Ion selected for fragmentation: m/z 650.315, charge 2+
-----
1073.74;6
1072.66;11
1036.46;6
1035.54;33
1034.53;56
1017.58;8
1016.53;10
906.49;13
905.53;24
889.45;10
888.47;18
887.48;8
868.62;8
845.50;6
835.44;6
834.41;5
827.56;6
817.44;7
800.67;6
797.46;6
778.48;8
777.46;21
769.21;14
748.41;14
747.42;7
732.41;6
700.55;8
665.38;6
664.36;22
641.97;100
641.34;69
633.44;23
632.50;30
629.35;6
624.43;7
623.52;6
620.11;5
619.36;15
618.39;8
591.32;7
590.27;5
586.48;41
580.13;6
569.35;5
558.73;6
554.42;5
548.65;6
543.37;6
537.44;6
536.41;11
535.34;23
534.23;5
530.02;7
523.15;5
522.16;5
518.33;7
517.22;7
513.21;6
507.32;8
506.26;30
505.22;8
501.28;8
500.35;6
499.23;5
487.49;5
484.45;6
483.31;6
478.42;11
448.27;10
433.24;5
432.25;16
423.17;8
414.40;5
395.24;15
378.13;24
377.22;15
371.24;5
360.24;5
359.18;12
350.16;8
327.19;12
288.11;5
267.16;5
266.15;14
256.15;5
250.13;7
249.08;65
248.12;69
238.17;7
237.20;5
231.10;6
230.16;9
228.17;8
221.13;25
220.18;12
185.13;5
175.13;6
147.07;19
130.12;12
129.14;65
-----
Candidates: {"QHEQLESAETK": 0.99}
Theoretical neutral mass: 1298.6103 Da; Explained intensity: 53%; Bond coverage: 8 of 10; Taxon: Trypanosoma brucei; Order not fixed by the main ion series: A8-T10
Peaks accounted for: 147.07 (y(1) +K) | 448.27 (y(4) +AET) | 535.34 (y(5) +S) | 664.36 (y(6) +E) | 777.46 (y(7) +L) | 905.53 (y(8) +Q) | 1034.53 (y(9) +E) | 586.48 (y(10)^2 +H) | 266.15 (b(2) +QH) | 395.24 (b(3) +E) | 129.14 (y(1)-H2O) | 230.16 (y(2)-H2O) | 359.18 (y(3)-H2O) | 887.48 (y(8)-H2O) | 888.47 (y(8)-NH3) | 1016.53 (y(9)-H2O) | 378.13 (b(3)-NH3) | 505.22 (b(4)-H2O) | 506.26 (b(4)-NH3) | 618.39 (b(5)-H2O) | 619.36 (b(5)-NH3) | 747.42 (b(6)-H2O) | 748.41 (b(6)-NH3) | 834.41 (b(7)-H2O) | 835.44 (b(7)-NH3) | 238.17 (a(2)) | 248.12 (y(2) or b(2)-H2O) | 377.22 (y(3) or b(3)-H2O) | 641.34 (parent-H2O^2) | 507.32 (b(4)-NH3 13C) | 665.38 (y(6) 13C) | 778.48 (y(7) 13C) | 889.45 (y(8)-NH3 13C) | 906.49 (y(8) 13C) | 1017.58 (y(9)-H2O 13C) | 1035.54 (y(9) 13C)

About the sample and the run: The sample is from Trypanosoma brucei. Sample conditions: strain: procyclic form 29-13; material: mitochondrial extract; extract: streptavidin pulldown of biotinylated proteins; genotype: RESC6-TurboID, RESC14 RNAi. Proteolysis was carried out with trypsin. Spectra were recorded on Orbitrap Fusion Lumos using HCD fragmentation. Fragment tolerance: 0.5 m/z.